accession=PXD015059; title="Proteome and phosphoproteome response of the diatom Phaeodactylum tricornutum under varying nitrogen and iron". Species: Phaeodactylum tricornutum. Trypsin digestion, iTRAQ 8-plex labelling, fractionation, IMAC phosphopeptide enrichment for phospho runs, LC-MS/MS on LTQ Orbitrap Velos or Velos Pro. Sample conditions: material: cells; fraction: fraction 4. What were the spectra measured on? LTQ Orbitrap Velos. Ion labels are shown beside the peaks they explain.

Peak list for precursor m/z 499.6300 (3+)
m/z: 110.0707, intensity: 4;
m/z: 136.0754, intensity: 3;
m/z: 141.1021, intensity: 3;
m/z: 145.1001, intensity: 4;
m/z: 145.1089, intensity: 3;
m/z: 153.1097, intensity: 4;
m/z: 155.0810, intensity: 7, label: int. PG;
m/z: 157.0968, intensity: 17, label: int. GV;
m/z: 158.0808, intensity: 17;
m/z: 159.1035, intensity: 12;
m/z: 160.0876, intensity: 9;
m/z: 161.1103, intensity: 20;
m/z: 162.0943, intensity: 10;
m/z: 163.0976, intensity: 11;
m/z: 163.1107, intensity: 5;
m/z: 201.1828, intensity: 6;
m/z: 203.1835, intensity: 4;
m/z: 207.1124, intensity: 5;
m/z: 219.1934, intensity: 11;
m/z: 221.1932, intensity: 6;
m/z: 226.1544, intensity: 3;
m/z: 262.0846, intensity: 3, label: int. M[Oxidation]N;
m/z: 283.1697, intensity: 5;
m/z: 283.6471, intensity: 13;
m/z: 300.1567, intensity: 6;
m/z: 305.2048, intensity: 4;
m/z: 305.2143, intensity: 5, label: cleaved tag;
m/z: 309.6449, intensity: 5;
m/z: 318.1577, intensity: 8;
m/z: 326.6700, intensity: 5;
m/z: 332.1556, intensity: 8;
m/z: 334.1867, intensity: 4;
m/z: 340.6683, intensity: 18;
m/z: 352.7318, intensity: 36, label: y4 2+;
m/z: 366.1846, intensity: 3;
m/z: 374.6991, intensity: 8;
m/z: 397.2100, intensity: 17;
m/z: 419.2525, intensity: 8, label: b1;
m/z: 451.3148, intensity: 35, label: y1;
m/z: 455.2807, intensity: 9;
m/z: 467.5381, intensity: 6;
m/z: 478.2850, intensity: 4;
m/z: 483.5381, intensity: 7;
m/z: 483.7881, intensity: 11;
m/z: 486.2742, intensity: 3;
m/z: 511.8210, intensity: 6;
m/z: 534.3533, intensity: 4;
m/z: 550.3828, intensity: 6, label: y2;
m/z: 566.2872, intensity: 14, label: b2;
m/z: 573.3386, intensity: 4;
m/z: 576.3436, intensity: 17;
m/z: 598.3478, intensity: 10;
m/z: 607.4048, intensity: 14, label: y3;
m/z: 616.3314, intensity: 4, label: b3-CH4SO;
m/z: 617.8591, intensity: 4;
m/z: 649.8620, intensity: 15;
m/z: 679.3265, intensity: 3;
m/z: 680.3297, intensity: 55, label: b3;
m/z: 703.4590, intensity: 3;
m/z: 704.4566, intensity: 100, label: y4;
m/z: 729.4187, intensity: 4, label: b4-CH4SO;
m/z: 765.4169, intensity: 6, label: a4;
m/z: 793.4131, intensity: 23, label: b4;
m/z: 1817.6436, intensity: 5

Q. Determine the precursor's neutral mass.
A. M = (m/z − 1.00728) × 3 = 1495.868 Da.

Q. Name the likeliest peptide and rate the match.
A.
- [iTRAQ8plex]-NM[Oxidation]NLPGVK[iTRAQ8plex] (0.99)

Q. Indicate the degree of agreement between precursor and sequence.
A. Error +2.6 ppm vs. calculated m/z 499.6287.

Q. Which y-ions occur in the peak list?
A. y1, y2, y3 and y4.

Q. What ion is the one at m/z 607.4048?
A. The signal at m/z 607.4048 corresponds to y3, namely the last 3 residues (GVK), charge 1+.